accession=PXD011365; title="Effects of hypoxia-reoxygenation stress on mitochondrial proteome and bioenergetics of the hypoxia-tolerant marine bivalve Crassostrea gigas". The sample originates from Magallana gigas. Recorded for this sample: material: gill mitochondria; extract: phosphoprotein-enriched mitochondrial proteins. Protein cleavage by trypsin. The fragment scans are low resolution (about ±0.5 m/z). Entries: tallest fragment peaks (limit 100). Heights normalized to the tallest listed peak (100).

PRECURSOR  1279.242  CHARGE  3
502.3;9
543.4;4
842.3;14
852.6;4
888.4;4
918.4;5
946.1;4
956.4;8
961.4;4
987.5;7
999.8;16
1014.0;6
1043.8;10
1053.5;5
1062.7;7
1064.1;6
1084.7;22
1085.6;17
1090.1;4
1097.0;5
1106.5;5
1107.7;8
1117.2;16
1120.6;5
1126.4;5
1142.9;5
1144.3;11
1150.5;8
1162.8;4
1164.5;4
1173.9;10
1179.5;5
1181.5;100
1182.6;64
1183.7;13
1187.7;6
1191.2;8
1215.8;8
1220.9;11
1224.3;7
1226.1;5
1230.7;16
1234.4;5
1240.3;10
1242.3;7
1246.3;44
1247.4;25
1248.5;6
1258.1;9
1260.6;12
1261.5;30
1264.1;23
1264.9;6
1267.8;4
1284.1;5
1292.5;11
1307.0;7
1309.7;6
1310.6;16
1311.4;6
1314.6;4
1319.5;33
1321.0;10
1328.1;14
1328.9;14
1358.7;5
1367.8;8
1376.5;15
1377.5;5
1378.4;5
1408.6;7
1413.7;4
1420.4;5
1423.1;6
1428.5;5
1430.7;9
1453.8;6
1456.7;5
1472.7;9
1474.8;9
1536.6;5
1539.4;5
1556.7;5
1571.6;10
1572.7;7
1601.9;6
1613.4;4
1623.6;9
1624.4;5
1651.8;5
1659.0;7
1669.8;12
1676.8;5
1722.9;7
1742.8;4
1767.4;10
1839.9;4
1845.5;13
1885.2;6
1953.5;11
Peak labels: y16++ at 842.3; b9 at 956.4; y10 at 987.5; y11 at 1084.7; b20-H2O++ at 1117.2; b21-H2O++ or b21-NH3++ at 1173.9; y12 at 1181.5; b22++ at 1264.1; y13 at 1309.7; b23-H2O++ or b23-NH3++ at 1319.5; b23++ at 1328.1; y25++ or b24++ at 1376.5; y14 at 1472.7; b28++ at 1571.6; b14 at 1623.6; b14 M+1 at 1624.4; b16 at 1839.9; b34++ at 1845.5
Proposed sequence: SSHESNQGEEYEMDTDINSPLYQPPPPVTSTGSNK
Conf.: highly likely, 90%
Mods: none | Explained intensity: 31% | Neutral mass: 3834.704 Da | Stretches of unproven order: S1-E9, E10-D14, T15-D16, I17-S19, P20-L21, P26-V28, T29-N34